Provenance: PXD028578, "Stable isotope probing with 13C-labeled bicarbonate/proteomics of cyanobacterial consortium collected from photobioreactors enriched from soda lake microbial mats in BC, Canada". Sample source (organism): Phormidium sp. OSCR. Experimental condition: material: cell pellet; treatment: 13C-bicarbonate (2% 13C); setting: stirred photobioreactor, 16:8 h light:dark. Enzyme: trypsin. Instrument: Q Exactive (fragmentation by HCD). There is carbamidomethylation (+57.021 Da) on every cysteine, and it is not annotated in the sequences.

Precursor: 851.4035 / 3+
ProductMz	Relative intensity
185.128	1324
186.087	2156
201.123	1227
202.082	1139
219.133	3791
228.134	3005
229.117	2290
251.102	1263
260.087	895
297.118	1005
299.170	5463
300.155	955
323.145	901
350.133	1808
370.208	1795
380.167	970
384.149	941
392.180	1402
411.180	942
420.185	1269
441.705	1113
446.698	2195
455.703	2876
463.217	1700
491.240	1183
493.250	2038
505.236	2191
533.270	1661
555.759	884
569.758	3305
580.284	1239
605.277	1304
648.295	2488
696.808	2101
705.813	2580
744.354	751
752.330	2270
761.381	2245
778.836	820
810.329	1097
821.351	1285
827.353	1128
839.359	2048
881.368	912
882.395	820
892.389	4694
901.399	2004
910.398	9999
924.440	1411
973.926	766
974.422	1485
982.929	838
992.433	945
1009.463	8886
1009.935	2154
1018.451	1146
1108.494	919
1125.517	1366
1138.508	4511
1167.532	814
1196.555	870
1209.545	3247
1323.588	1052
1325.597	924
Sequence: ANHGLSGDSAVEANSYLDYAINALS - 99%
Modifications: none | Formula: C109H166N30O41 | Monoisotopic mass: 2551.1827 Da | Share of listed intensity explained: 83% | Bond coverage: 17 of 24 | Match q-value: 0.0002 | Neutral mass: 2551.189 Da | Residues the ladder does not order: A1-N2, G7-D8, Y16-D18, I21-A23, L24-S25
Peak assignments:
m/z 185.128: AI internal
m/z 186.087: b2
m/z 201.123: y2-H2O
m/z 202.082: NS internal
m/z 219.133: y2
m/z 228.134: IN internal
m/z 229.117: VE internal
m/z 251.102: SY internal
m/z 260.087: SGD internal
m/z 299.170: AIN internal
m/z 300.155: AVE internal
m/z 323.145: b3
m/z 350.133: DYA internal
m/z 370.208: AINA internal
m/z 380.167: b4
m/z 392.180: YLD internal
m/z 411.180: b9-H2O++
m/z 420.185: b9++
m/z 446.698: b10-H2O++
m/z 455.703: b10++
m/z 463.217: LDYA internal
m/z 493.250: b5
m/z 505.236: b11++
m/z 569.758: b12++
m/z 580.284: b6
m/z 605.277: b13++
m/z 696.808: b15-H2O++
m/z 705.813: b15++
m/z 752.330: b8
m/z 778.836: b16-NH3++
m/z 821.351: b9-H2O
m/z 839.359: b9
m/z 892.389: b10-H2O
m/z 901.399: b18++
m/z 910.398: b10
m/z 973.926: b19-H2O++
m/z 974.422: b19-NH3++
m/z 982.929: b19++
m/z 992.433: b11-NH3
m/z 1009.463: b11
m/z 1009.935: b20-NH3++
m/z 1018.451: b20++
m/z 1138.508: b12
m/z 1167.532: b23++
m/z 1209.545: b13
m/z 1323.588: b14